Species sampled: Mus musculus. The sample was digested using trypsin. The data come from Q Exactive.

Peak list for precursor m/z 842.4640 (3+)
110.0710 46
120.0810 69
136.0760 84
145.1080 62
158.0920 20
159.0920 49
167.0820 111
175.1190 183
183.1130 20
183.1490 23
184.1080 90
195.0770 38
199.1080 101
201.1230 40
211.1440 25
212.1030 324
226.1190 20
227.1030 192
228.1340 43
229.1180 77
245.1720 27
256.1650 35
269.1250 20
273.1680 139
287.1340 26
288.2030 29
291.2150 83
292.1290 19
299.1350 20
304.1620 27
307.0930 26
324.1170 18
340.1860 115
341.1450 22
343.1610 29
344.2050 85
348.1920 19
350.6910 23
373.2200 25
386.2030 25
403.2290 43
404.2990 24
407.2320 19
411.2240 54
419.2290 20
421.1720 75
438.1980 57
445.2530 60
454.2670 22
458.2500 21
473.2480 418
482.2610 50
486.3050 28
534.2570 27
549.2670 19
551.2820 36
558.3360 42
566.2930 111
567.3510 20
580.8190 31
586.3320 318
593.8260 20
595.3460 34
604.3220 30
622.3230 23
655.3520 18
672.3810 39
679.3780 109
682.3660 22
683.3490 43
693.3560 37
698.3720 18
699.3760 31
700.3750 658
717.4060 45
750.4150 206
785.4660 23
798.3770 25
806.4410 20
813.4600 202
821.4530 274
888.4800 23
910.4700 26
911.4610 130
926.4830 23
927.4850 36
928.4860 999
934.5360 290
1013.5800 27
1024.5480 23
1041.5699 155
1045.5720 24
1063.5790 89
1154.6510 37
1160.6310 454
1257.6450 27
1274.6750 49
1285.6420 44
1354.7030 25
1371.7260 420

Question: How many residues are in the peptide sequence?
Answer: 21 residues in total.

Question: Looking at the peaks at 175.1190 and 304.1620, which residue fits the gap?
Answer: Delta = 129.0430; match: glutamate (E) (residue mass 129.0426).

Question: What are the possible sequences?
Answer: {"[iTRAQ4plex]-QAELNIDILPNPELAALYVER": 0.99}

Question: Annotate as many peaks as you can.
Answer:
  175.1190 y1
  304.1620 y2
  403.2290 y3
  566.2930 y4
  679.3780 y5
  750.4150 y6
  821.4530 y7
  934.5360 y8
  1063.5790 y9
  1160.6310 y10
  580.8190 y10++
  1274.6750 y11
  1371.7260 y12
  273.1680 b1
  344.2050 b2
  473.2480 b3
  586.3320 b4
  700.3750 b5
  813.4600 b6
  928.4860 b7
  1041.5699 b8
  1154.6510 b9
  158.0920 y1-NH3
  287.1340 y2-NH3
  386.2030 y3-NH3
  549.2670 y4-NH3
  1045.5720 y9-H2O
  1257.6450 y11-NH3
  1354.7030 y12-NH3
  682.3660 b5-H2O
  683.3490 b5-NH3
  910.4700 b7-H2O
  911.4610 b7-NH3
  1024.5480 b8-NH3
  245.1720 a1
  445.2530 a3
  558.3360 a4
  672.3810 a5
  785.4660 a6
  1013.5800 a8
  183.1490 internal LP-CO
  184.1080 internal PN-CO
  199.1080 internal PE-CO
  201.1230 internal ID-CO
  211.1440 internal LP
  212.1030 internal PN
  227.1030 internal PE
  228.1340 internal LN
  229.1180 internal ID
  256.1650 internal LAA
  340.1860 internal PEL
  341.1450 internal NPE
  343.1610 internal NID
  348.1920 internal ALY
  411.2240 internal PELA
  419.2290 internal AALY
  438.1980 internal PNPE
  482.2610 internal PELAA
  551.2820 internal PNPEL
  595.3460 internal PELAAL
  622.3230 internal PNPELA
  136.0760 Y immonium
  145.1080 cleaved tag

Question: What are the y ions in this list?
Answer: y1, y2, y3, y4, y5, y6, y7, y8, y9, y10, y11 and y12.